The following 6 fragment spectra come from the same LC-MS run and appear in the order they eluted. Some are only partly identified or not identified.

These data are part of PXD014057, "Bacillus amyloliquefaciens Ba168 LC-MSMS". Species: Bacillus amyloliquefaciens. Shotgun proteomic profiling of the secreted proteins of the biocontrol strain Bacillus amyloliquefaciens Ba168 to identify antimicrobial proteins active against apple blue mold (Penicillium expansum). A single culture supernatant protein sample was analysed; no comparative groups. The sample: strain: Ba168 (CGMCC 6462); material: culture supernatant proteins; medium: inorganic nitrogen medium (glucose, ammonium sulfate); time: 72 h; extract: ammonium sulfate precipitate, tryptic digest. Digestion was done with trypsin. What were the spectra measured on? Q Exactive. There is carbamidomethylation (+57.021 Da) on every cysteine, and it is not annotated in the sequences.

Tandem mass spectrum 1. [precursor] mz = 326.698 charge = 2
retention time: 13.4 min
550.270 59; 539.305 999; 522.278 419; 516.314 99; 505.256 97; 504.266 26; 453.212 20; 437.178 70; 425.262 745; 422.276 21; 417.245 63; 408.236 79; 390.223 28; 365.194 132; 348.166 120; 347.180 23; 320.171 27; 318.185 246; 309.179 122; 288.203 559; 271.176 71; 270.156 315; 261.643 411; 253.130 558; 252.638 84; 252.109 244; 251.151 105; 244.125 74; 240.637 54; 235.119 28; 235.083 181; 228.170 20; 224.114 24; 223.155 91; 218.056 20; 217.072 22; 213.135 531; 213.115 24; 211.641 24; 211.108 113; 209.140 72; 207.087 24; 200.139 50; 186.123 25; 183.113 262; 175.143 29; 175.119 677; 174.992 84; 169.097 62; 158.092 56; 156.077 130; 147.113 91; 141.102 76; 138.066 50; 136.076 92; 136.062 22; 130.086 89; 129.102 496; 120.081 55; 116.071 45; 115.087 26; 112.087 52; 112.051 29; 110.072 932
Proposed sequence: no confident match

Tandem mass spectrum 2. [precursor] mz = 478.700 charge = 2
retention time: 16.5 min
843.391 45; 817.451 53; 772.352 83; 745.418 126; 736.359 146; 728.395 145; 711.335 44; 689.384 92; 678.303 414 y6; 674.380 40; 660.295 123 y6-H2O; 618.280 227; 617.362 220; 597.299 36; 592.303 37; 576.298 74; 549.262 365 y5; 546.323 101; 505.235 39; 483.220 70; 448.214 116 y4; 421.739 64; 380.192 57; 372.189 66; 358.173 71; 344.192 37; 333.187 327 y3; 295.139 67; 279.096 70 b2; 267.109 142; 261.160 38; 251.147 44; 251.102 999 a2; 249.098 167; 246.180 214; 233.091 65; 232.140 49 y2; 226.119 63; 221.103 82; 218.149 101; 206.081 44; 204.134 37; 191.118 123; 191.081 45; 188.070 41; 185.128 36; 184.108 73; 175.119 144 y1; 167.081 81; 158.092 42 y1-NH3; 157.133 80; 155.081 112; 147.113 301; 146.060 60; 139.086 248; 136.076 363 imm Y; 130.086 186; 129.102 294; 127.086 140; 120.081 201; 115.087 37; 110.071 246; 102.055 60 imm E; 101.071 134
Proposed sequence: DYETDTGR (confident, 98%)
Chemical formula: C38H57N11O18; Monoisotopic mass: 955.3883 Da; Explained intensity: 36%; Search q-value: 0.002

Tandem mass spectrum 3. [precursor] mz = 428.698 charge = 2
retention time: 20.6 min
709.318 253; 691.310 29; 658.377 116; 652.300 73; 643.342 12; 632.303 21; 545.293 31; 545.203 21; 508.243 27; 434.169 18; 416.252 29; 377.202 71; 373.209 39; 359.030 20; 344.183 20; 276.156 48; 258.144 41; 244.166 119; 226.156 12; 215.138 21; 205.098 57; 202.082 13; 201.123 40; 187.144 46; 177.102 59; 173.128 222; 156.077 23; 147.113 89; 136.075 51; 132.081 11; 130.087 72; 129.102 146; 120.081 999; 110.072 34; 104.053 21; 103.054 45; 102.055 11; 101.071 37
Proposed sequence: unassigned

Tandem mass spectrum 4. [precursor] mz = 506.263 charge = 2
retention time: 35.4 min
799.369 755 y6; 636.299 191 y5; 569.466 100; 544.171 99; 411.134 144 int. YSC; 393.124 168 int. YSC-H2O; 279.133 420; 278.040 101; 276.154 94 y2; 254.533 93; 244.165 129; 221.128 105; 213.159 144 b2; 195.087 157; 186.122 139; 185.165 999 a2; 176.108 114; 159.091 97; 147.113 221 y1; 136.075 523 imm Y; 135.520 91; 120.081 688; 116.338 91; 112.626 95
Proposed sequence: LVYSCIEK (leaning, 70%)

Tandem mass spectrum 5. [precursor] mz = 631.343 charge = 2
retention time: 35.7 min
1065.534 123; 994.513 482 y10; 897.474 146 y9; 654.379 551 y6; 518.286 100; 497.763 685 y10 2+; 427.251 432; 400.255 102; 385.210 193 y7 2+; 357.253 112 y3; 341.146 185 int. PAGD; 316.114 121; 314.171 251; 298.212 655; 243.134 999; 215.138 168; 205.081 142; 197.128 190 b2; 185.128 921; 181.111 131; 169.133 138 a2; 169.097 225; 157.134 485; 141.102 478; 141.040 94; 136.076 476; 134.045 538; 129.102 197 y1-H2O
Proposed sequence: VPAPAGDPEAPLK (fairly confident, 95%)
Chemical formula: C57H92N14O18; Monoisotopic mass: 1260.6714 Da; Explained intensity: 31%; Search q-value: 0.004

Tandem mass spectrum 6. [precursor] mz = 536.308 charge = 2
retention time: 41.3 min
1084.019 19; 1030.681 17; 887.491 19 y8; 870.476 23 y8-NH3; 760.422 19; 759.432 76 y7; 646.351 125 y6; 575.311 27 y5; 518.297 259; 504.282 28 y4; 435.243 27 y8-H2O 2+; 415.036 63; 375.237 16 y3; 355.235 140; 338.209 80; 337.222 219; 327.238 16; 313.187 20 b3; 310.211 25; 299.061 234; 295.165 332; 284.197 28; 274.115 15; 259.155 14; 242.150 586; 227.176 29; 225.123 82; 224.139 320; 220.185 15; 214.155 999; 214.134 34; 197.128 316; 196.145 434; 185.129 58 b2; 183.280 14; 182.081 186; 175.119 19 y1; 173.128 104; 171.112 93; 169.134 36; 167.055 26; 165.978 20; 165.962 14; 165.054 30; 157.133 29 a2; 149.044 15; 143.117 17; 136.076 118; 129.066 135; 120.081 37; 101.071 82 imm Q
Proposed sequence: LAQLAAESIR (fairly confident, 90%)
Chemical formula: C46H82N14O15; Monoisotopic mass: 1070.6084 Da; Explained intensity: 10%; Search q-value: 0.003